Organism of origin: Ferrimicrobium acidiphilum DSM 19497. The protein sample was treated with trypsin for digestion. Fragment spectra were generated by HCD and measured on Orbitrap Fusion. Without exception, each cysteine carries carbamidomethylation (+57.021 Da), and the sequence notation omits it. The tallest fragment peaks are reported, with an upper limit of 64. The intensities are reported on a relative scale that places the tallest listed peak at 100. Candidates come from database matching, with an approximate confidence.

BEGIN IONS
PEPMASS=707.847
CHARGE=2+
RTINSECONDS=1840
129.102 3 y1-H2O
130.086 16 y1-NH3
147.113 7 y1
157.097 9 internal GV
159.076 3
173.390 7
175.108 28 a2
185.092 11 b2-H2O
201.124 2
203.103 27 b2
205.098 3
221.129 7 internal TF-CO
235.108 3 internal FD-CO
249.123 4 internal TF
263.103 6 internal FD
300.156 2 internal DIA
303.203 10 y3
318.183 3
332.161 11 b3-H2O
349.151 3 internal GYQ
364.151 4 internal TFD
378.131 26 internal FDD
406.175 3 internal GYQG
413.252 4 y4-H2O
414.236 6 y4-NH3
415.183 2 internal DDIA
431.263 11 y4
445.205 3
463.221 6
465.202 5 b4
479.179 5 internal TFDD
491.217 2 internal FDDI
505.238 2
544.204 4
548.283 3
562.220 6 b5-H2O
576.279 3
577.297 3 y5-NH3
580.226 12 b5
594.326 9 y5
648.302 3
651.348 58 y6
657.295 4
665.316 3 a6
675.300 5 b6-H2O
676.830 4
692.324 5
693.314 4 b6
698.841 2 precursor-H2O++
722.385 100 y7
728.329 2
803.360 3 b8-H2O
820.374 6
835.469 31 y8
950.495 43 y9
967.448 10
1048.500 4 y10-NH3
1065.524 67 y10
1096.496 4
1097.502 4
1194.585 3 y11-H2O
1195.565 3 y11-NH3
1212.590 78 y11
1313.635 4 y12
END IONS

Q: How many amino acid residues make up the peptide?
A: The peptide has 13 residues.

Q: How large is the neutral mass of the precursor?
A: It is 1413.679 Da, since (m/z − 1.00728) × 2 gives that value.

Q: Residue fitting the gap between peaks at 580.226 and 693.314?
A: Observed difference: 113.088. Matching residue: leucine or isoleucine (L/I). Residue mass: 113.084.

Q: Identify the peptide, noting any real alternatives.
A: TTFDDIAGYQGVK (prob. 99%)
Further peaks fit a co-eluting peptide: FGLEFQDSTNQK (2+), giving 205.098: b2, 318.183: b3, 692.324: y6, 967.448: y8, 1096.496: y9